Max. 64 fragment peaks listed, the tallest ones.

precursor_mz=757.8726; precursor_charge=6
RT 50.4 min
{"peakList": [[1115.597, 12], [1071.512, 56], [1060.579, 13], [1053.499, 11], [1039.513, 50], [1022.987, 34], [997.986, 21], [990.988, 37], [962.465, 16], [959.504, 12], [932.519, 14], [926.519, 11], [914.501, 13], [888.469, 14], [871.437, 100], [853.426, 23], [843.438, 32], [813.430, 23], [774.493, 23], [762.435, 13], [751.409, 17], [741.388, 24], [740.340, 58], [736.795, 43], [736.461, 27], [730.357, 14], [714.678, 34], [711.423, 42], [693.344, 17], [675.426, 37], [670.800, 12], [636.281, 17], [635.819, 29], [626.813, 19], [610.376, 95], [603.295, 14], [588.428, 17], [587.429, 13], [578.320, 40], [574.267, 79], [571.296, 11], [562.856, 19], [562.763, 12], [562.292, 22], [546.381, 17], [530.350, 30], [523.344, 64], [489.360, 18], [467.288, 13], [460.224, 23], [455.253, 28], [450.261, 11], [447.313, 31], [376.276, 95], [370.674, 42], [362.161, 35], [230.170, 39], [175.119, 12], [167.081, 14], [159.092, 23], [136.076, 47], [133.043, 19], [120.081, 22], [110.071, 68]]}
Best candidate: (+229.16)-GYQYILEC(+57.02)DHHGGDYK(+229.16)HWPEWGSHAQTSQIQSIR, uncertain
Fragment annotation: immonium H at 110.071, immonium C(cam) at 133.043, immonium Y at 136.076, immonium W at 159.092, y1 at 175.119, tag ion at 230.170, b2 at 450.261, b3 at 578.320, b4 at 741.388, y8-18 at 914.501, y8 at 932.519, y9 at 1060.579

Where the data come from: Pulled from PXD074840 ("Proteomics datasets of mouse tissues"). Sample species: Mus musculus. Sample conditions: strain: C57BL/6N; sex: male and female mixed in TMT set. The proteins were cleaved with trypsin. Tandem mass spectra were obtained on Orbitrap Exploris 240 by means of HCD fragmentation.